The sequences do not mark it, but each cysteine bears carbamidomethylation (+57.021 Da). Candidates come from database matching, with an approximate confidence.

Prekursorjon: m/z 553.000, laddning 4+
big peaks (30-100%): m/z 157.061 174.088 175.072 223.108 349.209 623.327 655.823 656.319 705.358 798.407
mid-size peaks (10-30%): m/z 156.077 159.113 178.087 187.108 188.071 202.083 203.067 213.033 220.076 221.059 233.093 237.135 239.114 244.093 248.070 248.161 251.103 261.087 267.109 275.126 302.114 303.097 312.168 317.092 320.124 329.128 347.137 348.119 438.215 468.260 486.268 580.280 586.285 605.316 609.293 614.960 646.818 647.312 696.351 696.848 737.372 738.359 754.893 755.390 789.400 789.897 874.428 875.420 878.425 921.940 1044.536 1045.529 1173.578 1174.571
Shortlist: {"N(+0.98)SYSCSVVHEGLHN(+0.98)HHTTK": "55%", "NSYSCSVVHEGLHN(+0.98)HHTTK as its M+1 isotope": "25%", "N(+0.98)SYSCSVVHEGLHNHHTTK as its M+1 isotope": "10%"}
Measured neutral mass: 2207.971 Da
Annotated peaks, assuming the first:
656.319: y(11)++
623.327: y(5)
349.209: y(3)
175.072: a(2)
486.268: y(4)
647.312: y(11)-H2O++
248.161: y(2)
789.897: y(14)-H2O++
738.359: y(6)
755.390: y(13)++
203.067: b(2)
696.848: y(12)-H2O++
1045.529: y(9)
348.119: b(3)-H2O
468.260: y(4)-H2O
586.285: y(15)+++
605.316: y(5)-H2O
875.420: y(7)
438.215: y(7)++
1174.571: y(10)
312.168: y(5)++

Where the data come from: Digestion: trypsin. Run on Q Exactive HF, fragmented with HCD.